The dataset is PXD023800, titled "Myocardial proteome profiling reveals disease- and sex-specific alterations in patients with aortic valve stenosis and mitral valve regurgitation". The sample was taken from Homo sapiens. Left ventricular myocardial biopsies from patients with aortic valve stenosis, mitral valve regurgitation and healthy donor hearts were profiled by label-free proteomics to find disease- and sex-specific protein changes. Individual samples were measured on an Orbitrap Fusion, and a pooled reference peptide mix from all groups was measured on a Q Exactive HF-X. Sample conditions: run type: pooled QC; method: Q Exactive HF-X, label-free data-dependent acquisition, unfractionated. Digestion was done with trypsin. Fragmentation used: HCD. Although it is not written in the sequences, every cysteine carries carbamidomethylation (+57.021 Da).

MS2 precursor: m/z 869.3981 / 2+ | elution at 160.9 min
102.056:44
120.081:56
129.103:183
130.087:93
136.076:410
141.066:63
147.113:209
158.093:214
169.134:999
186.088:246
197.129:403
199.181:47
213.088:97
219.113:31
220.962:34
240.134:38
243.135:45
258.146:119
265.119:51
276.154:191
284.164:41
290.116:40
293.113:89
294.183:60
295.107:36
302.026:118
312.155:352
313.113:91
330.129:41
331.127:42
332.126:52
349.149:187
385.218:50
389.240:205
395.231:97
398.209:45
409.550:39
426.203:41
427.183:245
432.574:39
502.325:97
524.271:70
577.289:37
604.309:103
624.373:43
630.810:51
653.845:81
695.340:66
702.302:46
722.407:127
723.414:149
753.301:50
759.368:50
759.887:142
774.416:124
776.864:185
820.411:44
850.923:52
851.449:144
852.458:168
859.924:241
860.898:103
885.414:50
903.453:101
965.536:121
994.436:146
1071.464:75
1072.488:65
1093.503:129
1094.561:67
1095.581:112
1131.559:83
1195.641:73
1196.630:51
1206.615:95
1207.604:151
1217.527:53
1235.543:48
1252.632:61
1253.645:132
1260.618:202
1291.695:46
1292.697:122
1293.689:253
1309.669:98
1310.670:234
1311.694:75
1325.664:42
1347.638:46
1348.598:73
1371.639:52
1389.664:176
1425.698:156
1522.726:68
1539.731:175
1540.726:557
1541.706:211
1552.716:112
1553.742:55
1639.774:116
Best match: NAYEES(+27.99)LEHLETFK
Posterior probability: 85%
Molecular formula: C77H112N18O28 | Calculated monoisotopic mass: 1736.7893 Da | Precursor mass error: -4.4 ppm | Bond coverage: 10 of 13 | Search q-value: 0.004 | Measured neutral mass: 1736.782 Da | Order not fixed by the main ion series: N1-A2, S6-L7, H9-L10
What each peak is: immonium E (102.06), immonium F (120.08), y1-H2O (129.10), y1-NH3 (130.09), immonium Y (136.08), y1 (147.11), a2 (158.09), b2 (186.09), y2 (294.18), b3-NH3 (332.13), b3 (349.15), y3 (395.23), y4 (524.27), y10++ (630.81), y11++ (695.34), y6 (774.42), y12++ (776.86), precursor-NH3++ (860.90), y7 (903.45), y9 (1131.56), y10 (1260.62), y11-H2O (1371.64), y11 (1389.66), y12 (1552.72)